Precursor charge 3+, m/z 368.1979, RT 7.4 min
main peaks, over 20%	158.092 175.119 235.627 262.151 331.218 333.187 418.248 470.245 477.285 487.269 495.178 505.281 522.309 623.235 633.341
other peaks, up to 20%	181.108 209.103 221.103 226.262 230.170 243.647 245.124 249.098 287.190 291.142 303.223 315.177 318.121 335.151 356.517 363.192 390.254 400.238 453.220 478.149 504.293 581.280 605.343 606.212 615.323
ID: (tmt)-TSSQHASR [99%]
Mods: a TMT 6/10/11-plex tag on the N-terminus
Formula: C41[13C]4H76N15[15N]O16
Monoisotopic mass: 1101.5730 Da
Mass error: -1.0 ppm
Intensity explained: 74%
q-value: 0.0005
Source protein: Golgi-specific brefeldin A-resistance guanine nucleotide exchange factor 1 (GBF1, Q92538)
Protein positions: 1465-1472
Labelled peaks:
158.09 → y1-NH3
175.12 → y1
181.11 → internal HA-CO
209.10 → internal HA
230.17 → tag ion
235.63 → y4++
245.12 → y2-NH3
262.15 → y2
291.14 → y5-NH3++
303.22 → a1
315.18 → y3-H2O
331.22 → b1
333.19 → y3
390.25 → a2
400.24 → b2-H2O
418.25 → b2
453.22 → y4-NH3
470.25 → y4
477.29 → a3
487.27 → b3-H2O
505.28 → b3
581.28 → y5-NH3
605.34 → a4
615.32 → b4-H2O
633.34 → b4

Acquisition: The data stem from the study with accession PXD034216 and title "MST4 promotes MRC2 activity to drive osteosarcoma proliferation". The sample derives from Homo sapiens. Sample details: strain: SaOS-2; material: osteosarcoma cells; tmt mix: MST4 overexpression and empty vector control, three replicates each. The protein sample was treated with trypsin for digestion. The mass spectrometer used was Orbitrap Fusion, with HCD as the fragmentation method.